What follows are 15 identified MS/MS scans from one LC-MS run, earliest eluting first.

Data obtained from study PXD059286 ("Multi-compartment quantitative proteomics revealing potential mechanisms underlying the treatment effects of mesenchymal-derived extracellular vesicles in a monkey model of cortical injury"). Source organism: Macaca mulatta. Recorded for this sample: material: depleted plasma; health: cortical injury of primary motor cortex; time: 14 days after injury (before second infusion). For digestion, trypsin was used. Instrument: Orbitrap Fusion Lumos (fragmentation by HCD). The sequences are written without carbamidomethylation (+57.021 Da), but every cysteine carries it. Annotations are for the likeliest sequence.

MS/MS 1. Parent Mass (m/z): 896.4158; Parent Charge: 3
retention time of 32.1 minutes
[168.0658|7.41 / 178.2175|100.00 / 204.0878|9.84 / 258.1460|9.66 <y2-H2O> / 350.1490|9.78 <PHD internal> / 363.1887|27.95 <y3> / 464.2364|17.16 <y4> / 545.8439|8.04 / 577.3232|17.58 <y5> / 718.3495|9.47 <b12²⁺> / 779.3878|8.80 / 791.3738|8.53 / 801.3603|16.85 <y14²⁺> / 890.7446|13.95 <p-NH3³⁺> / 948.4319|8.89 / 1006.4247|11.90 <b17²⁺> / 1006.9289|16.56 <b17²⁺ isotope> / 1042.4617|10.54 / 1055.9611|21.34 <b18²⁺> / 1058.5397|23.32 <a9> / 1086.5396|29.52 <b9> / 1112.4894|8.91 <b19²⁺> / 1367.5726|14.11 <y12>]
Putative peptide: LGEDRKQCVPHDQCACGVLTSEK
Assignment confidence: 0.90
Alternatives: none

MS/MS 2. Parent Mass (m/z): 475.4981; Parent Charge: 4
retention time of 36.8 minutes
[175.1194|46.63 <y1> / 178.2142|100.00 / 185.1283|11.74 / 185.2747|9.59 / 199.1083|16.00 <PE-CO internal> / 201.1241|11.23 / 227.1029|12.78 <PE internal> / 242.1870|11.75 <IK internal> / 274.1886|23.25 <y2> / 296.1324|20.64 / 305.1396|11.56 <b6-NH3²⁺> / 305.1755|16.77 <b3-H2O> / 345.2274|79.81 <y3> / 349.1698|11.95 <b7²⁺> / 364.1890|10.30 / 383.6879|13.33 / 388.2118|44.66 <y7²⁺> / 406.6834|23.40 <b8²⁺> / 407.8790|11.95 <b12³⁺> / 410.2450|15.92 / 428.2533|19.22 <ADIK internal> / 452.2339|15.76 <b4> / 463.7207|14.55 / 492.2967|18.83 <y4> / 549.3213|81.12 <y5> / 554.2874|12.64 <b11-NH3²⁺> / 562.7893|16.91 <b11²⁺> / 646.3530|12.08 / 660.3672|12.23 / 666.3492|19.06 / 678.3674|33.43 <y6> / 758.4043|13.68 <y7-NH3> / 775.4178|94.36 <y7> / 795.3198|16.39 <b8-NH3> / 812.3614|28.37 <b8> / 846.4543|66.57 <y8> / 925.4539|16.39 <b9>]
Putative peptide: KGHESSADIKAPEGFAVR
Assignment confidence: 0.99
Alternatives: none

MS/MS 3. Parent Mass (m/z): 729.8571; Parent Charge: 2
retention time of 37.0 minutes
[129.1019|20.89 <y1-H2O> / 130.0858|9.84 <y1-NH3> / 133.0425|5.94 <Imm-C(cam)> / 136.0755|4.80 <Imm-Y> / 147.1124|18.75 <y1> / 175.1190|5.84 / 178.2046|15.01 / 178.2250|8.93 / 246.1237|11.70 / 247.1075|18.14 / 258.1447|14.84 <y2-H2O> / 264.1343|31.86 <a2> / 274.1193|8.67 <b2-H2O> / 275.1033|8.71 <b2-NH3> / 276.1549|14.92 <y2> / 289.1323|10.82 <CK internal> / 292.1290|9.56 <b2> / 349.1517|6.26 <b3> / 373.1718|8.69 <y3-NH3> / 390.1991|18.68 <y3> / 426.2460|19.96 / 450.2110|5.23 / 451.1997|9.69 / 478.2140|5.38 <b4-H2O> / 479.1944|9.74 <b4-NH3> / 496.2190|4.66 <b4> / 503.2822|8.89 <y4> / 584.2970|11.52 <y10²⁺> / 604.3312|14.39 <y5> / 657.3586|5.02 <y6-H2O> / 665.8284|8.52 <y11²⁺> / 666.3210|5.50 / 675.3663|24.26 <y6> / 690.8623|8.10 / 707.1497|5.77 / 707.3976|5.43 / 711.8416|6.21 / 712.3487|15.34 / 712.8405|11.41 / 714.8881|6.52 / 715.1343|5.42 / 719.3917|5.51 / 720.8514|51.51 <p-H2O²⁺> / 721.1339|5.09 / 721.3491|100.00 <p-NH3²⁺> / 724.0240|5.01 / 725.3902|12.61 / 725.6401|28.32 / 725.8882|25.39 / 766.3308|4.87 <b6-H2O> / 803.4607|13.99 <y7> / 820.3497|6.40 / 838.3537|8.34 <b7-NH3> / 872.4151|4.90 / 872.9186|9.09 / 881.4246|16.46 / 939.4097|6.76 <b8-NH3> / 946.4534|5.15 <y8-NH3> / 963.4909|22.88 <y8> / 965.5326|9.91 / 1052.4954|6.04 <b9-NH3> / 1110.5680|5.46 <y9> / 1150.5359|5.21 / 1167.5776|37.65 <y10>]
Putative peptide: QYGFCKATLNEK
Assignment confidence: 0.99
Alternatives: none

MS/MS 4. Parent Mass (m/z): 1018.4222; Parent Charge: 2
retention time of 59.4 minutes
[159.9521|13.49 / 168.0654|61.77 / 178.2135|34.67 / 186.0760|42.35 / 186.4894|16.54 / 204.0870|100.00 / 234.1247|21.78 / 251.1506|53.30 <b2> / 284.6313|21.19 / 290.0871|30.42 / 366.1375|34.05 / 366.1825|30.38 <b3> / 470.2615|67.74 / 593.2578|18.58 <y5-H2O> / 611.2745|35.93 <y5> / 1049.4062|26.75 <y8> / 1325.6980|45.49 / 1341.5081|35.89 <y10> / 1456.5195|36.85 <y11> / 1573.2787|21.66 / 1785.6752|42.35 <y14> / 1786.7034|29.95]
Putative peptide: LHDTLDYECYDGYESR
Assignment confidence: 0.90
Alternatives: none

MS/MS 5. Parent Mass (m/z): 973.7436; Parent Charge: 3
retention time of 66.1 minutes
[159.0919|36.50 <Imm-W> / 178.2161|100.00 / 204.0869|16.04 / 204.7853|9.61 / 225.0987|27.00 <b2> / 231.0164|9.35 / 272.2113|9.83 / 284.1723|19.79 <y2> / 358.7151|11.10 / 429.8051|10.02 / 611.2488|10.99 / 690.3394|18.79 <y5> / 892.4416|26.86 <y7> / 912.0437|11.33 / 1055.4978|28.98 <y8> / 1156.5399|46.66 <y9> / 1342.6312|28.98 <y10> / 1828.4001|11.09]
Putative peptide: SHSDQM[+15.9949]LTCNSDGQWTYTTFCVHK
Assignment confidence: 0.90
Alternatives: none

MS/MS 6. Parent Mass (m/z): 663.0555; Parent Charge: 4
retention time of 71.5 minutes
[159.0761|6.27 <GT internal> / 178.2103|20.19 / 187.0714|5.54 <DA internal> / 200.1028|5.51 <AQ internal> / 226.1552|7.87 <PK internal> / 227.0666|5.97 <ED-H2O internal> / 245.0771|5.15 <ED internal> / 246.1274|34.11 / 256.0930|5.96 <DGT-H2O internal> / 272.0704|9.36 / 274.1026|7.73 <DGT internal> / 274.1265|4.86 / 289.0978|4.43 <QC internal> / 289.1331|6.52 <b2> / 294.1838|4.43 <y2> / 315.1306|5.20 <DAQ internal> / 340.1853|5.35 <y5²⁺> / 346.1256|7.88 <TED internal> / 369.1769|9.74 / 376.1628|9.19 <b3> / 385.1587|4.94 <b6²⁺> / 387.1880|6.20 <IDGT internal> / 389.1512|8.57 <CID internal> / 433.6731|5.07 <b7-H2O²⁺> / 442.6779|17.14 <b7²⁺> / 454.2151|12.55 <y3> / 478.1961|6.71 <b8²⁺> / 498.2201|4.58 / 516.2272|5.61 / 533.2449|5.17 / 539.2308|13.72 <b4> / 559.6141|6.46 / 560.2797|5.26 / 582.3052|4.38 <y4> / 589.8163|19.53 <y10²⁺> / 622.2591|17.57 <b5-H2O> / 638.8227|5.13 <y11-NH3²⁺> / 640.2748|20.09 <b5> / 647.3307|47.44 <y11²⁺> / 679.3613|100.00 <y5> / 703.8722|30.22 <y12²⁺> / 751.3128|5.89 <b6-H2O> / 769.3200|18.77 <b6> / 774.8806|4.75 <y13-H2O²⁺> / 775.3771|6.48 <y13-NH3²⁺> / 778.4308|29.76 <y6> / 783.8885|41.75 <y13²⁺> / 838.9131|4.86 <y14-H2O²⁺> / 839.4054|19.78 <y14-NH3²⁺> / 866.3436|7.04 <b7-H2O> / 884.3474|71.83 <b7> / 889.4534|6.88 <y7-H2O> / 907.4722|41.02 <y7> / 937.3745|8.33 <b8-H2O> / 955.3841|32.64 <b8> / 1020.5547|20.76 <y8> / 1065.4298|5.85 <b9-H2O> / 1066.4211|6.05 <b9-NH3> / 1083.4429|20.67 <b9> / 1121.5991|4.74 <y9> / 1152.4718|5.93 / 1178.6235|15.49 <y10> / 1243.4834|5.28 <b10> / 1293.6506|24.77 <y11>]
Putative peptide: KCSYTEDAQCIDGTIEVPKCFK
Assignment confidence: 0.99
Alternatives: none

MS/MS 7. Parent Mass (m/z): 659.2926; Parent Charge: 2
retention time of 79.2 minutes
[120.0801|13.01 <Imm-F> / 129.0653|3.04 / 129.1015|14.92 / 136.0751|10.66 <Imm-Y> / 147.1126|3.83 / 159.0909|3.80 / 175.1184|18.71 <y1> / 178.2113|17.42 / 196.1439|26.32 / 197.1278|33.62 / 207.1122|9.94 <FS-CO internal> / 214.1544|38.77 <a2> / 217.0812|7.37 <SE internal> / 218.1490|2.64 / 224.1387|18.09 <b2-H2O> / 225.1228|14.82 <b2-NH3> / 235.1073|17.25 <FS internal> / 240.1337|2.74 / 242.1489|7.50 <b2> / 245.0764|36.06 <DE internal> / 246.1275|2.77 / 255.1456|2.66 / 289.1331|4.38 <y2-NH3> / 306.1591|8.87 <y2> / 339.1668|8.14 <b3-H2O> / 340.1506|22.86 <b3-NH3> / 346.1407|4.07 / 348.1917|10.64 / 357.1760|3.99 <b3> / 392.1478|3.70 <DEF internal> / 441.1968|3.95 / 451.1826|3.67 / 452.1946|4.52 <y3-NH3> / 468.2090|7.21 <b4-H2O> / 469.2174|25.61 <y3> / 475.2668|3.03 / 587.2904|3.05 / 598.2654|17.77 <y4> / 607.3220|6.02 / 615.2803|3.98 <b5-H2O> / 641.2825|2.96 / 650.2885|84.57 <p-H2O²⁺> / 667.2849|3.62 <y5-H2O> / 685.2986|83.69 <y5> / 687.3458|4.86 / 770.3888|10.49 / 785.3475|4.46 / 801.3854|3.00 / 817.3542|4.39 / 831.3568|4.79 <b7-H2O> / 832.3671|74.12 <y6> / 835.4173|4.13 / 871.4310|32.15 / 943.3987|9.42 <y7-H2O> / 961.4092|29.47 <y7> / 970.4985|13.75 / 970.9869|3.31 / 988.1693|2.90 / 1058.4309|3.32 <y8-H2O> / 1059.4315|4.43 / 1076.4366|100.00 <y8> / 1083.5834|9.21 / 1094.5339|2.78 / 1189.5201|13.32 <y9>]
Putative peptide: QLDEFSEYMR
Assignment confidence: 0.99
Alternatives: none

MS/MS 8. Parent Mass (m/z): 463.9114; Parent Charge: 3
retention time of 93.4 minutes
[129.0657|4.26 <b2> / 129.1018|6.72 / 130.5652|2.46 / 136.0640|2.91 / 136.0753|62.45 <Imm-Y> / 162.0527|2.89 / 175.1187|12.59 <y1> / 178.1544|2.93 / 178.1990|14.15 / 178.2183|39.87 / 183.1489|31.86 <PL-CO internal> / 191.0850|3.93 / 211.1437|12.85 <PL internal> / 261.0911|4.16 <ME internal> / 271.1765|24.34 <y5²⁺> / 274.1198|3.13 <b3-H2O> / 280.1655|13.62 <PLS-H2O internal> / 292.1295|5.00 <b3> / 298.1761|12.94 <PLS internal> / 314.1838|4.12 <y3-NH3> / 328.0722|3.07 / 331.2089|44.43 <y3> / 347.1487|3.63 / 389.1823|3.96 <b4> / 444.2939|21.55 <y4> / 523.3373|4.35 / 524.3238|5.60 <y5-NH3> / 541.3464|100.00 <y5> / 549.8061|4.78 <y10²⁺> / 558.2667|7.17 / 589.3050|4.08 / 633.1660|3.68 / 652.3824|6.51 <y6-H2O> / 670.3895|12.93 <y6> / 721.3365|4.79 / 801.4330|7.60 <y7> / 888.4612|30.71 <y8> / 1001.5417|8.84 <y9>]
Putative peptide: GAYPLSMEPIGVR
Assignment confidence: 0.99
Alternatives: none

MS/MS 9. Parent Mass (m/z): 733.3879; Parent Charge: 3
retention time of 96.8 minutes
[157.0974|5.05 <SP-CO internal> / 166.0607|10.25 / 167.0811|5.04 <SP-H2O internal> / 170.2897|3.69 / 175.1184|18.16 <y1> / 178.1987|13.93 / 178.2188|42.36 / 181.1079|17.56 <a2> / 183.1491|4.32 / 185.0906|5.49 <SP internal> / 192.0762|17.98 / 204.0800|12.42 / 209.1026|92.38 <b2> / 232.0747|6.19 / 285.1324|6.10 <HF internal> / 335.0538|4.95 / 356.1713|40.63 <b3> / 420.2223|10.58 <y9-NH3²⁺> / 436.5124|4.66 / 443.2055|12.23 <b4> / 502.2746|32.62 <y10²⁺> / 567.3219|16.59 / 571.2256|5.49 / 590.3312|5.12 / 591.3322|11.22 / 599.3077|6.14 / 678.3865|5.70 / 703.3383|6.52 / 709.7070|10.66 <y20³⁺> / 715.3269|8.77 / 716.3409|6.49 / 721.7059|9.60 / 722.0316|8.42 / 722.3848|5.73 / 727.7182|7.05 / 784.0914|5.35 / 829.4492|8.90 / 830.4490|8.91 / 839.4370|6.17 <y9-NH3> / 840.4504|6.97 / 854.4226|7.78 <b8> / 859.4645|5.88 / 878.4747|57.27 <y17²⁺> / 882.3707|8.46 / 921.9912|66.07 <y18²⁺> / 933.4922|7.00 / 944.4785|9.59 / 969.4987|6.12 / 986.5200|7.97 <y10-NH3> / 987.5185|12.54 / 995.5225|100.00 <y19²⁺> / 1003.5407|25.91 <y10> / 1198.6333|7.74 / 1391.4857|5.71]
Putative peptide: AHFSPSNIILDFPAAGSAARR
Assignment confidence: 0.90
Alternatives: none

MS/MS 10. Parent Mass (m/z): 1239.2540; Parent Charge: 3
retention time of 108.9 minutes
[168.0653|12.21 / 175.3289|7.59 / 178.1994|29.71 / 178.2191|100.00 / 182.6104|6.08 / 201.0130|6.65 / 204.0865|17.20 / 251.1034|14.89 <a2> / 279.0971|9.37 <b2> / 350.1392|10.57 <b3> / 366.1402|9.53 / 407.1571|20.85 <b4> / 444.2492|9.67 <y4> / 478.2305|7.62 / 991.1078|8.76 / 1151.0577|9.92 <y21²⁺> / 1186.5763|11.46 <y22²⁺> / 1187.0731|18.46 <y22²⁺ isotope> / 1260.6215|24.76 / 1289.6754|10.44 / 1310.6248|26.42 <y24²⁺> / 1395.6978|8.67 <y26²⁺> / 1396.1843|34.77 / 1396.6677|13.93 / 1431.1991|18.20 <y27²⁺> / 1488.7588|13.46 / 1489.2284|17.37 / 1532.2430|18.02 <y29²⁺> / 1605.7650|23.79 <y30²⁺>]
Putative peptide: DYAGVFSDAGLTFASSSGQQTAQRAELQCPQPATR
Assignment confidence: 0.90
Alternatives: none

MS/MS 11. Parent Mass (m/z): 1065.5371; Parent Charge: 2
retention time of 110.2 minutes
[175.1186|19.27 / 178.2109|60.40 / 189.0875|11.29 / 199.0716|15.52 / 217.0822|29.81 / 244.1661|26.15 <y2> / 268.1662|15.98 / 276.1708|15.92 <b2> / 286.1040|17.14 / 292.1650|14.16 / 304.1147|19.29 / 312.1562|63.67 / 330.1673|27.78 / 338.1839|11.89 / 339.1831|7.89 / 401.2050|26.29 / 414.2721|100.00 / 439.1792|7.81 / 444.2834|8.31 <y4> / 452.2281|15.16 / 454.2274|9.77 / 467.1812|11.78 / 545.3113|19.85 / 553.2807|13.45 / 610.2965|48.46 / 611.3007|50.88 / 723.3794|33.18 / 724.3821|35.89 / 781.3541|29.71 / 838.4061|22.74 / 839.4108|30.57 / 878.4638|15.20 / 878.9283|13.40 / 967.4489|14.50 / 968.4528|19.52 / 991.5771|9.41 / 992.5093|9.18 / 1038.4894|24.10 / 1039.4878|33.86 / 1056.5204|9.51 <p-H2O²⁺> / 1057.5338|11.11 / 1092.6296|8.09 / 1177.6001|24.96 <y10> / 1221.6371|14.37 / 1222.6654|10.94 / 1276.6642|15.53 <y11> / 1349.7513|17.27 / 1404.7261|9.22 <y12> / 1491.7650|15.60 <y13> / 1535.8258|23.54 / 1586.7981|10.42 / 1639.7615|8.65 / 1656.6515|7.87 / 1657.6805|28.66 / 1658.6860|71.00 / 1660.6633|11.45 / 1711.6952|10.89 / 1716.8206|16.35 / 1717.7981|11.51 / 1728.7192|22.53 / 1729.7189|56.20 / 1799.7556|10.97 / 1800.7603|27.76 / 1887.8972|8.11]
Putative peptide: FKSEFSQVSNFFTHSLPK
Assignment confidence: 0.90
Alternatives: none
Likely interfering peptide: SSEYKWKETLFSVMPGLK, 2+, precursor 1065.55. Ions: b3 (304.1147), y4 (414.2721), b4 (467.1812), y5 (545.3113), b6 (781.3541), b8 (1038.4894), y12 (1349.7513), y13 (1535.8258), b14 (1716.8206)

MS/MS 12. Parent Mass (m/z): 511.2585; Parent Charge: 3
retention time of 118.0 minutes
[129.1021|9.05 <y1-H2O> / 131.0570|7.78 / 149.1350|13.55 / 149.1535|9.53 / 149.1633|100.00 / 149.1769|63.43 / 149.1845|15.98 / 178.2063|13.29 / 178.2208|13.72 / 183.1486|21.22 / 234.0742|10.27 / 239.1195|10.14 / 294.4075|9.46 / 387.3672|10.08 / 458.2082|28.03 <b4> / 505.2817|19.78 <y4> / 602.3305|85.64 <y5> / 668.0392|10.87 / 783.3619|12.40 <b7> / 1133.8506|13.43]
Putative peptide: M[+15.9949]NPVPDLFPPNFK
Assignment confidence: 0.90
Alternatives: none

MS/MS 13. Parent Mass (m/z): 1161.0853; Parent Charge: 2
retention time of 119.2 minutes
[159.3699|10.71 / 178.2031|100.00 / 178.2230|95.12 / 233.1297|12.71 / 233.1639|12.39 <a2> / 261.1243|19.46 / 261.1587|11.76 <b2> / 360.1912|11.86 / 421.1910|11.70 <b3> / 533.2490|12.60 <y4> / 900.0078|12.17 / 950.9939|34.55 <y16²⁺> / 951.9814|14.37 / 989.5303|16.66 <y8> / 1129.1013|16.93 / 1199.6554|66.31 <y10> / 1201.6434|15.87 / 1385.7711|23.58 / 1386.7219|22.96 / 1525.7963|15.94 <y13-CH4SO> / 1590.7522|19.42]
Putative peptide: FICPLTGM[+15.9949]WPINTLKCTPR
Assignment confidence: 0.90
Alternatives: none

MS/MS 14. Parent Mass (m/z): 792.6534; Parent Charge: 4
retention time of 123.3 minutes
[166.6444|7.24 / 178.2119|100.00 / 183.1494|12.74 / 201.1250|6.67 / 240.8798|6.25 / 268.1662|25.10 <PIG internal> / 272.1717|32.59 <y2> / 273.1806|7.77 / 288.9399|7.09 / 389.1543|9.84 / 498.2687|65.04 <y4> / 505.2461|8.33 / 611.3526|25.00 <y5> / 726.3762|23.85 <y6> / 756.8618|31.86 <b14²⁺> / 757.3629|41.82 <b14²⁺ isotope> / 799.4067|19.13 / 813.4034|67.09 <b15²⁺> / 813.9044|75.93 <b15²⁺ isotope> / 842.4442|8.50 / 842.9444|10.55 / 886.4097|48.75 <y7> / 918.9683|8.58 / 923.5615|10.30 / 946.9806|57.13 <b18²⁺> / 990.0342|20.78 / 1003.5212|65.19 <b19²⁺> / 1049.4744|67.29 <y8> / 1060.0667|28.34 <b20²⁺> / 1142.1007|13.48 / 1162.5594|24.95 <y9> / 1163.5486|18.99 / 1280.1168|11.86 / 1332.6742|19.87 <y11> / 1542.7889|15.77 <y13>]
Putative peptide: KSCHTGLGRSAGWNIPIGLLYCDLPEPR
Assignment confidence: 0.90
Alternatives: none

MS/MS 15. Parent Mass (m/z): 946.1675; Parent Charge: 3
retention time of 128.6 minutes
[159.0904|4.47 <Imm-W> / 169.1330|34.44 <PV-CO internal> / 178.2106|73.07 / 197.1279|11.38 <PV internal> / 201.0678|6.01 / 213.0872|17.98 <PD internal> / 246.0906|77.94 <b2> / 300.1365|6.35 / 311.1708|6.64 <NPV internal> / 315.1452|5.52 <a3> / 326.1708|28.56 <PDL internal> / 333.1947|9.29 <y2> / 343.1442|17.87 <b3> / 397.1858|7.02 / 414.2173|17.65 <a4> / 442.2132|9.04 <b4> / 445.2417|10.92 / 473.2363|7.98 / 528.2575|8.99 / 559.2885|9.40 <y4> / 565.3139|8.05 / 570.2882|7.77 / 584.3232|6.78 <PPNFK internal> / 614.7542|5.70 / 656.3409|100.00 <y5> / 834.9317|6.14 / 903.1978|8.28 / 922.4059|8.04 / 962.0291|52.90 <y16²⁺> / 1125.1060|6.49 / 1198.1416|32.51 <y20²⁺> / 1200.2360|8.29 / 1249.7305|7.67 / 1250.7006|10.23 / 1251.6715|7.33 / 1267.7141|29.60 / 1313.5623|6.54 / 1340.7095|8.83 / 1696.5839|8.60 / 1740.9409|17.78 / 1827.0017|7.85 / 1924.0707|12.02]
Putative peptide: MNPVPDLFPPNFKSQLQKVPPEWK
Assignment confidence: 0.90
Alternatives: none